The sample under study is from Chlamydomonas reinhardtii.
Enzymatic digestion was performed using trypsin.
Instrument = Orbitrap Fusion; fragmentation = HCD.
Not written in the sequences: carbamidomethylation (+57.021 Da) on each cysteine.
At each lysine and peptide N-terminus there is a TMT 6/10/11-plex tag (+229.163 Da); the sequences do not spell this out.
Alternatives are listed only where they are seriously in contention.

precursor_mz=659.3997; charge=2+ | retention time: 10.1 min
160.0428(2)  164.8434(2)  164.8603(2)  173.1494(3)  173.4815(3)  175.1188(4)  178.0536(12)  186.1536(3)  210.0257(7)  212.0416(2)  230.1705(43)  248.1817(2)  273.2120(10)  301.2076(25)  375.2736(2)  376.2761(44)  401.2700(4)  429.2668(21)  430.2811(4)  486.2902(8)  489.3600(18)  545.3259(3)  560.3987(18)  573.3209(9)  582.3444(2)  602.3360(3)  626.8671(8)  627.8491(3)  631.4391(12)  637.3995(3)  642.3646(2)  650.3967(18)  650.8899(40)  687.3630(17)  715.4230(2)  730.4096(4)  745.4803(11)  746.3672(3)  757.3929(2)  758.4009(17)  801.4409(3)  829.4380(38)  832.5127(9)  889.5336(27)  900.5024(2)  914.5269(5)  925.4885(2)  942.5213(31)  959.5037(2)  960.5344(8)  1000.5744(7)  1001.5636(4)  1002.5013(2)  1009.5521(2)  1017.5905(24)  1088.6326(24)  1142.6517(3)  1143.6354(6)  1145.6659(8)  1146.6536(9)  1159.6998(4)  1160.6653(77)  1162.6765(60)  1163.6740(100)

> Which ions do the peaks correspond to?
mz,ion
376.2761,y1 +K
489.3600,y2 +I
560.3987,y3 +A
631.4391,y4 +A
745.4803,y5 +N
832.5127,y6 +S
889.5336,y7 +G
1017.5905,y8 +Q
301.2076,b1 +A
429.2668,b2 +Q
486.2902,b3 +G
573.3209,b4 +S
687.3630,b5 +N
758.4009,b6 +A
829.4380,b7 +A
942.5213,b8 +I
925.4885,b8-NH3
273.2120,a1
401.2700,a2
545.3259,a4
730.4096,a6
801.4409,a7
914.5269,a8
650.3967,precursor-H2O^2+
650.8899,precursor-NH3^2+
230.1705,cleaved tag

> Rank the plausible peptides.
AQGSNAAIK
Certainty: 0.99

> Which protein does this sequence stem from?
threonine synthase (CHLRE_10g451900v5, A8HZZ1), residues 350 to 358.

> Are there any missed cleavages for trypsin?
None.

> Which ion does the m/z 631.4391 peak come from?
The peak at m/z 631.4391 comes from y4, that is, the last 4 residues (AAIK), charge 1+.